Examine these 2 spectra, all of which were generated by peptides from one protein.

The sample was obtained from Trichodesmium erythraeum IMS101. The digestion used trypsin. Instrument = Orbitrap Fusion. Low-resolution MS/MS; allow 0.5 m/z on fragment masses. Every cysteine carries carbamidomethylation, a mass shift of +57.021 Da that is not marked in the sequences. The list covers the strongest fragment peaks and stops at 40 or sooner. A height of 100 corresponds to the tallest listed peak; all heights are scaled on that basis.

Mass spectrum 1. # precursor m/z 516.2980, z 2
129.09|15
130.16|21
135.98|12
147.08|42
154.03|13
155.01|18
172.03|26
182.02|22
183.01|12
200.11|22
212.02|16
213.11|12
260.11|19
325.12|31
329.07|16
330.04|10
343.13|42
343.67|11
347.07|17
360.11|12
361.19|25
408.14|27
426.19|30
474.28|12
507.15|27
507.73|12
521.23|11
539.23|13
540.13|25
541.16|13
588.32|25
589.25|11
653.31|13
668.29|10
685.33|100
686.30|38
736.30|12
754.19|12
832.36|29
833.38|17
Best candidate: QAFPNITIK
Confidence in the match: high
Lower-ranked matches: none
Peak identities: y1 (147.08), y2 (260.11), y3 (361.19), y4 (474.28), y5 (588.32), y6 (685.33), y7 (832.36), b2 (200.11), b3 (347.07), y1-18 (129.09), y6-17 (668.29), b2-18 (182.02), b3-18 (329.07), b4-18 (426.19), b5-18 (540.13), b6-18 (653.31), a2 (172.03), y6^2+ or y3-18 (343.13), prec-18^2+ (507.15), y5 13C (589.25), y6 13C (686.30), y7 13C (833.38)

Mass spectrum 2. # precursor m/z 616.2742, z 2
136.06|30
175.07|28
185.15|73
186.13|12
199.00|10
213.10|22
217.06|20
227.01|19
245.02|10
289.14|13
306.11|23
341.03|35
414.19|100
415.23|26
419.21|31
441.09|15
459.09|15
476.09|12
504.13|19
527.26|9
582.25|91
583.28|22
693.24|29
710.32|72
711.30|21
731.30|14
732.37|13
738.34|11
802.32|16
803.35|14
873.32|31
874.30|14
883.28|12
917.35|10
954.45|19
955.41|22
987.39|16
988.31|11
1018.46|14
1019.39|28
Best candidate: EDNYQYLMR
Confidence in the match: high
Lower-ranked matches: none
Peak identities: y1 (175.07), y2 (306.11), y3 (419.21), y4 (582.25), y5 (710.32), y6 (873.32), y7 (987.39), b2 (245.02), y2-17 (289.14), b2-18 (227.01), b3-18 (341.03), b4-18 (504.13), a2 (217.06), Y immonium (136.06), y4 13C (583.28), y5 13C (711.30), y6 13C (874.30), y7 13C (988.31)

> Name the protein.
Flavin reductase-like, FMN-binding (Tery_0302, Q119P3).

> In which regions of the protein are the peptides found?
QAFPNITIK (376-384), EDNYQYLMR (489-497).

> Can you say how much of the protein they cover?
Sequence coverage is 3% (18 of 575 residues).